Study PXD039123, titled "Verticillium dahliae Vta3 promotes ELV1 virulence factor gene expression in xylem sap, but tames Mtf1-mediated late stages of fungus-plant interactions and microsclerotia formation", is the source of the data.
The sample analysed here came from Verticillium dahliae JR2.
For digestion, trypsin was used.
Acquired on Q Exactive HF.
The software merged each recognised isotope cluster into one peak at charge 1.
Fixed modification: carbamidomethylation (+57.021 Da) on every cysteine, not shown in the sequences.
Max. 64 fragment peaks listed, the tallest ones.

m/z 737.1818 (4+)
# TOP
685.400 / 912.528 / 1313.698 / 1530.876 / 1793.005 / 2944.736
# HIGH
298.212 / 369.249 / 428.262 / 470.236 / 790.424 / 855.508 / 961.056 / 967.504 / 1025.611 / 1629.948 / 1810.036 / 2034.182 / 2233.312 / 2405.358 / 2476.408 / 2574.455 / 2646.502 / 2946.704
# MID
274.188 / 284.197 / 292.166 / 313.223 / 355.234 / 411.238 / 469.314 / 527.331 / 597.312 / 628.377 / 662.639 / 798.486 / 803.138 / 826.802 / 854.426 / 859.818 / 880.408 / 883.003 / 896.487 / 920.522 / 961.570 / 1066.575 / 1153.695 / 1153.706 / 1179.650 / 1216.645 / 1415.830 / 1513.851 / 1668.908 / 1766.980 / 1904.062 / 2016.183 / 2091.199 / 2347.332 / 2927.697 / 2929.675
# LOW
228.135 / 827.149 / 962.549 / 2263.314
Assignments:
428.262 y4
527.331 y5 +V
628.377 y6 +T
685.400 y7 +G
798.486 y8 +I
855.508 y9 +G
912.528 y10 +G
1025.611 y11 +I
1153.706 y12 +K
470.236 b4
1530.876 b13
1629.948 b14 +V
1793.005 b15 +Y
961.056 b16 2+ +K
2034.182 b17 +I
2091.199 b18 +G
411.238 y4-NH3
2233.312 y21-H2O
1513.851 b13-NH3
1904.062 b16-NH3
2016.183 b17-H2O
228.135 internal IGG
292.166 internal YK
Best match: RPTDKPLRLPLQDVYKIGGIGTVPVGR [0.99]
Modifications: none
Formula: C133H225N39O36
Intensity explained: 53%
Cleavages seen: 12 of 26
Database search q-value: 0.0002
Measured neutral mass: 2944.698 Da